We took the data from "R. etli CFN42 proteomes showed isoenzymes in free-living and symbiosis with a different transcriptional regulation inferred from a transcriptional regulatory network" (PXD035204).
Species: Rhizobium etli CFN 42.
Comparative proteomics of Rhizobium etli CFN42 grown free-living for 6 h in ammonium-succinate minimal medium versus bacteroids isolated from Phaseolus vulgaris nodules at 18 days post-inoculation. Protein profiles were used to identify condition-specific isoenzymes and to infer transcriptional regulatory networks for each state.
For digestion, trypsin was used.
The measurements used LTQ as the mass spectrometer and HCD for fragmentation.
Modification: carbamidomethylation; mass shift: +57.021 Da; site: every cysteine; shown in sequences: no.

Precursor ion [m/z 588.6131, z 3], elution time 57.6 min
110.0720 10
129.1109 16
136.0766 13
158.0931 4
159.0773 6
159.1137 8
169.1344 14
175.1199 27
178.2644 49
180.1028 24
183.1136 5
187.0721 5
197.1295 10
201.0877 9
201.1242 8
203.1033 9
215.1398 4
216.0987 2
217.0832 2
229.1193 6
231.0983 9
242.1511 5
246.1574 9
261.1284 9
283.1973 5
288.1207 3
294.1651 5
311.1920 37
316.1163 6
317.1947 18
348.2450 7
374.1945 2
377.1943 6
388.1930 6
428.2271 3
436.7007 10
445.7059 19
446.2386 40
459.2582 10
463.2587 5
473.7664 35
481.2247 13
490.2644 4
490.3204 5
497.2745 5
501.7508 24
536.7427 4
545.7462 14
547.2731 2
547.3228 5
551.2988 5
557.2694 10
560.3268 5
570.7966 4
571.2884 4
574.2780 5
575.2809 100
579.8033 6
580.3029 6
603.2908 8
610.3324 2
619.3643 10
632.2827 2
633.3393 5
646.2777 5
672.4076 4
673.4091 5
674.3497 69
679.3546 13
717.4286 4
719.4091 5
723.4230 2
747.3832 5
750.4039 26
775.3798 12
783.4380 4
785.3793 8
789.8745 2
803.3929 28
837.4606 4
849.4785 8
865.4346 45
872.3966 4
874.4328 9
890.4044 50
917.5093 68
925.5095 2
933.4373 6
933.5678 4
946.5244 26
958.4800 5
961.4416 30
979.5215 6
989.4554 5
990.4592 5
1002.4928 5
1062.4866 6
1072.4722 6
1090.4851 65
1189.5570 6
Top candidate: YGRPEATDAEVEEAAR
Conf.: 99%
PTMs: none
Monoisotopic mass: 1762.8122 Da
Cleavages seen: 11 of 15
Protein match: Probable multidrug ABC transporter, ATP binding protein (RHE_CH00171, Q2KDU0)
Residues: 447-462
Species: Rhizobium etli
Order not fixed by the main ion series: Y1-R3, P4-E5, A6-T7
Peak labels: 575.2809 y5, 674.3497 y6, 1090.4851 b10, 890.4044 b8, 446.2386 y4, 961.4416 b9, 803.3929 y7, 175.1199 y1, 445.7059 b8 2+, 317.1947 y3, 545.7462 b10 2+, 136.0766 immonium Y, 481.2247 b9 2+, 775.3798 b7, 557.2694 y5-H2O, 436.7007 b8-H2O 2+, 246.1574 y2, 201.0877 EA internal, 874.4328 y8, 603.2908 b5, 201.1242 EV-CO internal, 785.3793 y7-H2O, 377.1943 b3, 229.1193 EV internal, 1072.4722 b10-H2O, 1189.5570 b11, 388.1930 b7 2+, 1062.4866 a10, 159.0773 DA-CO internal, 316.1163 DAE internal, 990.4592 y9 isotope, 187.0721 DA internal, 989.4554 y9, 747.3832 a7, 158.0931 y1-NH3, 872.3966 b8-H2O, 536.7427 b10-H2O 2+, 428.2271 y4-H2O, 288.1207 ATD internal, 217.0832 TD internal